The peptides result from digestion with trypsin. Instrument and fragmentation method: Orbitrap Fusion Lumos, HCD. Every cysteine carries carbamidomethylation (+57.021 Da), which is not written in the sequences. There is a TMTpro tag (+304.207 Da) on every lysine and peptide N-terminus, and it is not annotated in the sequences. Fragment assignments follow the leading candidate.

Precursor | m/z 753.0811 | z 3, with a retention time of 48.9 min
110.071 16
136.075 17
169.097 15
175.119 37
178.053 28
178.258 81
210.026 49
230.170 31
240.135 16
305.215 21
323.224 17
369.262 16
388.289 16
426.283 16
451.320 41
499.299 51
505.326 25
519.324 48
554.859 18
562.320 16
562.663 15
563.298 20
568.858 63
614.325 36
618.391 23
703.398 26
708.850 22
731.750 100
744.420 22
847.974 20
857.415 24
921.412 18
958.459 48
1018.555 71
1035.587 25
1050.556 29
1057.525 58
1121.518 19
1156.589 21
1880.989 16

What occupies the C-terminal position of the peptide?
It is arginine (R).

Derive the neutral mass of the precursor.
Evaluating 3 × (m/z − 1.00728) gives 2256.221 Da.

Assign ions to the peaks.
175.119	y1
305.215	cleaved tag
369.262	b1(2+)
426.283	b2(2+)
499.299	y4-64
519.324	b3(2+)
563.298	y4
568.858	b4(2+)
614.325	y5-64
618.391	b5(2+)
731.750	precursor-64(3+)
847.974	b10(2+)
857.415	y8-64
921.412	y8
958.459	y9-64
1057.525	y10-64
1121.518	y10
1156.589	y11-64

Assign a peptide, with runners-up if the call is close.
KNWVVTGADDM[Oxidation]QIR
Confidence: very high, 99%

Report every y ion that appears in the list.
y1, y4, y8 and y10.

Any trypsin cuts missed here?
1, C-terminal to K1.

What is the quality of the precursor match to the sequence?
The calculated m/z is 753.0800, so the error is +1.5 ppm.